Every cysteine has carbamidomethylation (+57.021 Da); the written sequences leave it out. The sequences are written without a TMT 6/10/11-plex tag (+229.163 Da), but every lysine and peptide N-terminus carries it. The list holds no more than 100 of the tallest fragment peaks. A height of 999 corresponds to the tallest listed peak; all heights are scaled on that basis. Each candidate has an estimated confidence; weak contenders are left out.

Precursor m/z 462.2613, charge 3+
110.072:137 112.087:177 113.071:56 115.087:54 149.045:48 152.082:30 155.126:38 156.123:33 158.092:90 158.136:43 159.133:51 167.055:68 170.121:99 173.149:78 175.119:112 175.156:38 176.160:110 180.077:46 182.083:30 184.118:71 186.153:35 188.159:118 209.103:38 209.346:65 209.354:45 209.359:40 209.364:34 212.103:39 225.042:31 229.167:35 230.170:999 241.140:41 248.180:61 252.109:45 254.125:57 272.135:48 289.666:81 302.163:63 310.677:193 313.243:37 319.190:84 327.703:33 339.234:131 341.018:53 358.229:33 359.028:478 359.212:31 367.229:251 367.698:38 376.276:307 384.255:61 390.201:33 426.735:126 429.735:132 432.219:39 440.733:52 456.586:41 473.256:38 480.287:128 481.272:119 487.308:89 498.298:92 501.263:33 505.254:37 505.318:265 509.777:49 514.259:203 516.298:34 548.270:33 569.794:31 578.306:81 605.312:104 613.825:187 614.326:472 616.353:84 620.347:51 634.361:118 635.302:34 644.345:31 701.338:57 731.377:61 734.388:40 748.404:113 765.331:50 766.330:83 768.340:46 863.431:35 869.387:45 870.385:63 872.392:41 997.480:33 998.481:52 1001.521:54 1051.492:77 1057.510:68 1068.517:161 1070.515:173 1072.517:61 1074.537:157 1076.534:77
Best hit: HNRNEEK
Chance of being right: 99%
Modifications: only the fixed ones; Molecular formula: C52[13C]8H99N17[15N]2O18; Monoisotopic mass: 1383.7625 Da; Precursor error: -0.3 ppm; Cleavages seen: 6 of 6; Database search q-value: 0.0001; Neutral mass: 1383.762 Da; Residues whose order the peaks leave open: none
Identified fragments: 110.072 imm H, 112.087 imm R-17, 184.118 b1^2+, 230.170 whole tag, 241.140 b2^2+, 310.677 b3-17^2+, 319.190 b3^2+, 339.234 a1, 367.229 b1, 367.698 b4-17^2+, 376.276 y1, 432.219 b5-17^2+, 440.733 b5^2+, 456.586 precursor-17^3+, 481.272 b2, 487.308 y2-18, 501.263 y6-17^2+, 505.254 b6^2+, 505.318 y2, 509.777 y6^2+, 616.353 y3-18, 620.347 b3-17, 634.361 y3, 731.377 y4-17, 734.388 b4-17, 748.404 y4, 863.431 b5-17, 1001.521 y6-17

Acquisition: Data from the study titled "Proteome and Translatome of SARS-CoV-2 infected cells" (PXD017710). The origin of the sample is Homo sapiens. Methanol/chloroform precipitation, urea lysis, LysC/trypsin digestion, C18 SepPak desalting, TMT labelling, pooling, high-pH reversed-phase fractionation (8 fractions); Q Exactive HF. Experimental condition: run type: fraction series; material: cells; fraction: 1. The enzyme used for digestion was trypsin. The instrument was Q Exactive HF, and the fragmentation method was HCD.